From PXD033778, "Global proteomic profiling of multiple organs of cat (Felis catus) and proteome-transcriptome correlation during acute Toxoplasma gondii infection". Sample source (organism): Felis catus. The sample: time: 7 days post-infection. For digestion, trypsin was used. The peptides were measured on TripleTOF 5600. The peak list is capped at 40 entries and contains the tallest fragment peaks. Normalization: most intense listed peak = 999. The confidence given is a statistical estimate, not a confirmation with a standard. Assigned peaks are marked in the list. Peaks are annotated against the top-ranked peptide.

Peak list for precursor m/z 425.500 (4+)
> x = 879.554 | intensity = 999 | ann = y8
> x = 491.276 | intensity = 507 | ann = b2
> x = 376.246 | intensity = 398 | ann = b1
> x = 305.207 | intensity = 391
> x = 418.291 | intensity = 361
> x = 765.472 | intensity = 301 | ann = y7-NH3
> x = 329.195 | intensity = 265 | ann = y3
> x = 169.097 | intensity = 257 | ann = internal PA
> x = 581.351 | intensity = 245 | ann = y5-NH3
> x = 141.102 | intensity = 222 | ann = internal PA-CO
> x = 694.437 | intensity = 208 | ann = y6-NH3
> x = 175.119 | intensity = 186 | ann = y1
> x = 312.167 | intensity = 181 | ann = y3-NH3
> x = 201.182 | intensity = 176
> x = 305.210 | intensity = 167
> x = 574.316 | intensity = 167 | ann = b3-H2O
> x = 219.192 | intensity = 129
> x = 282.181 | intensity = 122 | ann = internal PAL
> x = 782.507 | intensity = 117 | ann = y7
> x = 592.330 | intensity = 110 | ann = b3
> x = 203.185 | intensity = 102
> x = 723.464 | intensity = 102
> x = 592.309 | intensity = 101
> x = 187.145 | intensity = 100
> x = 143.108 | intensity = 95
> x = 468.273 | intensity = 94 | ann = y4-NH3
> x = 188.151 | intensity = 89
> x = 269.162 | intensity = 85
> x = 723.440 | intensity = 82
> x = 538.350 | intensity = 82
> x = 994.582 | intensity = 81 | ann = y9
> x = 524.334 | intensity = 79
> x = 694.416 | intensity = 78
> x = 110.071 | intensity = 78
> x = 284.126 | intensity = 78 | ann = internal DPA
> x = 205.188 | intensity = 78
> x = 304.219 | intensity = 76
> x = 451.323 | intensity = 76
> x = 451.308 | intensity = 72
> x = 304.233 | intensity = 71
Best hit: (+304.21)-ADTLDPALLRPGR [0.99]
Modifications: an iTRAQ 8-plex tag on the N-terminus
Calculated mass: 1697.9731 Da
Protein's organism: Felis catus
Neutral mass: 1697.971 Da